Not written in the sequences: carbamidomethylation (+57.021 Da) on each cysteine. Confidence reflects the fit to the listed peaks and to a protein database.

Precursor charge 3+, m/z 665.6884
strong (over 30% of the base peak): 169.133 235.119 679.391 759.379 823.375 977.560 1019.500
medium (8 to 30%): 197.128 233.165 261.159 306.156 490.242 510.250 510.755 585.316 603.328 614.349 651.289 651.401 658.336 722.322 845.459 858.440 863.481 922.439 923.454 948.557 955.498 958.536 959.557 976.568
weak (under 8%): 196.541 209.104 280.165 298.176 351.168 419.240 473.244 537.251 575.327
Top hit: FILPHAPSIPVTANWGM(+15.99)K - confident, 99%
Modifications: oxidation on M17; Error: -0.7 ppm; Bond coverage: 10 of 17; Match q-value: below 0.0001; Species: Sordaria macrospora; Order not shown by the fragments: F1-I2, L3-A6, P7-S8, G16-K18
Peak annotations:
823.375,y7
169.133,int(PV-CO)
759.379,y7-CH4SO
679.391,b6
1019.500,y9
235.119,int(PH)
955.498,y9-CH4SO
976.568,b9
233.165,a2
863.481,b8
197.128,int(PV)
722.322,y6
651.289,y5
261.159,b2
845.459,b8-H2O
858.440,y8-CH4SO
306.156,int(PHA)
922.439,y8
603.328,int(PHAPSI)
510.250,y9++
958.536,b9-H2O
490.242,int(PHAPS)
651.401,a6
537.251,y4
209.104,int(HA)
280.165,int(PSI-H2O)
298.176,int(PSI)
351.168,y3
419.240,int(LPHA)

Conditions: The sample derives from Sordaria macrospora. Sample conditions: strain: R19027 (wild type); genotype: wild type; genome: PRJNA391581; material: mycelium; time: 7 days; medium: BMM liquid medium; method: trypsin digestion, pH 8. Digestion enzyme: trypsin.